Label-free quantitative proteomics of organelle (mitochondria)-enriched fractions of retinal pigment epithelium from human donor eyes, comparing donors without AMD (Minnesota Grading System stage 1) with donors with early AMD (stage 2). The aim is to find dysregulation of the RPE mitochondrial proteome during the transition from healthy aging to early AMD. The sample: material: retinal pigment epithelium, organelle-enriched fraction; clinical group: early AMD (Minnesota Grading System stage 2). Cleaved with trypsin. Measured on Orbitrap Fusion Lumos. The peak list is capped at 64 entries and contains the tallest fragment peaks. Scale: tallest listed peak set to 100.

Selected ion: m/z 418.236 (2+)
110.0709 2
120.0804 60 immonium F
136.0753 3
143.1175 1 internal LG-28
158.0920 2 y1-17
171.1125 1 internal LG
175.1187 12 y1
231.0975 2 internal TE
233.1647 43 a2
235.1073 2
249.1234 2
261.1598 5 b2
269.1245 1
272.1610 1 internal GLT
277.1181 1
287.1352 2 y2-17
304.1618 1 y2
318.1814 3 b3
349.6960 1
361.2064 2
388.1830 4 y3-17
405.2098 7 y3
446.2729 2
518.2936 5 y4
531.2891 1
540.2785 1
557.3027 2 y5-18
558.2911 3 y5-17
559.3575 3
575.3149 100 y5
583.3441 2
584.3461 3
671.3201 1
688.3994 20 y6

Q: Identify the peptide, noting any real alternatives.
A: FLGLTER
Confidence: 0.99
Runners-up: none close

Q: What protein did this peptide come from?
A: Epoxide hydrolase 1 (EPHX1, P07099), residues 271 to 277.

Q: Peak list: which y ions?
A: y1, y2, y3, y4, y5 and y6.